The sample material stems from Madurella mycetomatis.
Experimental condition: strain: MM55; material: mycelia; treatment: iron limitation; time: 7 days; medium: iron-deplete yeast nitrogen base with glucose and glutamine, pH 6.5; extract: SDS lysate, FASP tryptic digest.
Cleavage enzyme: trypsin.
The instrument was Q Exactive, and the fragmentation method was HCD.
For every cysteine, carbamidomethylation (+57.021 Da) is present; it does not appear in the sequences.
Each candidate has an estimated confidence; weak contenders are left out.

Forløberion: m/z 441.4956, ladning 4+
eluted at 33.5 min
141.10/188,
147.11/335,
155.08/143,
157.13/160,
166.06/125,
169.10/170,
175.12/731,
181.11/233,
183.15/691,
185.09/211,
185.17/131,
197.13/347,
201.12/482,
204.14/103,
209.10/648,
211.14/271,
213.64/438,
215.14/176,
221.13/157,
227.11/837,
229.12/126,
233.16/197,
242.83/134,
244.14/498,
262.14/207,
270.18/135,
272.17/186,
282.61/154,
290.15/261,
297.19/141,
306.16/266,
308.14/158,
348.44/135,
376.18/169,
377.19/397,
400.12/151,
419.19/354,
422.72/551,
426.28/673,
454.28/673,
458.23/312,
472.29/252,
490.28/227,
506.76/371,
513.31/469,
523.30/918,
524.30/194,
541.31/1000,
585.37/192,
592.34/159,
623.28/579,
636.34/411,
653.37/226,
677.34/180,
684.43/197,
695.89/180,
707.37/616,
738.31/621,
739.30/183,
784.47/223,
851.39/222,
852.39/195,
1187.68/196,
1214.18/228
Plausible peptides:
1) SRPLSPLPAHALFNDK, probability 0.99
Precursor mass error: +0.4 ppm
Bonds covered: 11 of 15
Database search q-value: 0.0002
From protein: ATP citrate synthase (MMYC01_202379, A0A175W850)
Ions assigned:
- 147.11: y1
- 227.11: b2-NH3
- 244.14: b2
- 262.14: y2
- 306.16: internal PAH
- 376.18: y3
- 377.19: internal PAHA
- 422.72: y7 2+
- 426.28: a4
- 454.28: b4
- 458.23: y8 2+
- 490.28: internal PAHAL
- 506.76: y9 2+
- 513.31: a5
- 523.30: b5-H2O
- 541.31: b5
- 636.34: y5
- 707.37: y6